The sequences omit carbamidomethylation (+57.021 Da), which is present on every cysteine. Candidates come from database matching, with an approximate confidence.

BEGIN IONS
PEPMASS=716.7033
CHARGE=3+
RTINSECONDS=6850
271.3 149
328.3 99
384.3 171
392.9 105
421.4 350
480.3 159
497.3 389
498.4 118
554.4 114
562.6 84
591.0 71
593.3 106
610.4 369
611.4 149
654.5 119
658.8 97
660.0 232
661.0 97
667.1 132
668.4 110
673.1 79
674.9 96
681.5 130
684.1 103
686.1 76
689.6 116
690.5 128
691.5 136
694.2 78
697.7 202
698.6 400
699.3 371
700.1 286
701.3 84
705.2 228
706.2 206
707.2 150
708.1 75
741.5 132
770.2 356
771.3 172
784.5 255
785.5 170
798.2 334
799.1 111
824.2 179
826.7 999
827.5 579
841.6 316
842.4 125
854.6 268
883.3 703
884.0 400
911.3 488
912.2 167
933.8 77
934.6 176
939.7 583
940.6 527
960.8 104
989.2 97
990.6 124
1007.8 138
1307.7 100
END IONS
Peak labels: nothing assigned
Candidate sequences: no reliable match
Neutral mass: 2147.088 Da

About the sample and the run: This one is from Amphora coffeiformis. Sample conditions: material: adhesive trail material. Proteins were subjected to digestion with trypsin. For these spectra the fragmentation method was CID. MS2 resolution: low (0.5 m/z tolerance).